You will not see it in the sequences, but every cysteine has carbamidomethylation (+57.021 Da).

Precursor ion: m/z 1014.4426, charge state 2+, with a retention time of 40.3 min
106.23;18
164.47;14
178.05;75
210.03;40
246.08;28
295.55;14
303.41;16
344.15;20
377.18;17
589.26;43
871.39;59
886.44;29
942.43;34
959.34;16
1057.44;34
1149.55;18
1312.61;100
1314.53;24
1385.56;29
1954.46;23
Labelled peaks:
344.15 → b3
377.18 → y3
589.26 → y5
871.39 → y8
942.43 → y9
1057.44 → y10
1314.53 → y12
Candidate: VDELDAAEQDAPANPDSDR
Estimated confidence: 0.90
Theoretical neutral mass: 2026.8716 Da
Matched intensity: 35%
Bonds covered: 7 of 18
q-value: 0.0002
Observed mass: 2026.871 Da
Stretches of unproven order: V1-E3, L4-A7, E8-Q9, P12-N14, P15-D16, S17-R19

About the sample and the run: Digestion was done with trypsin. Data were collected with HCD fragmentation on Q Exactive.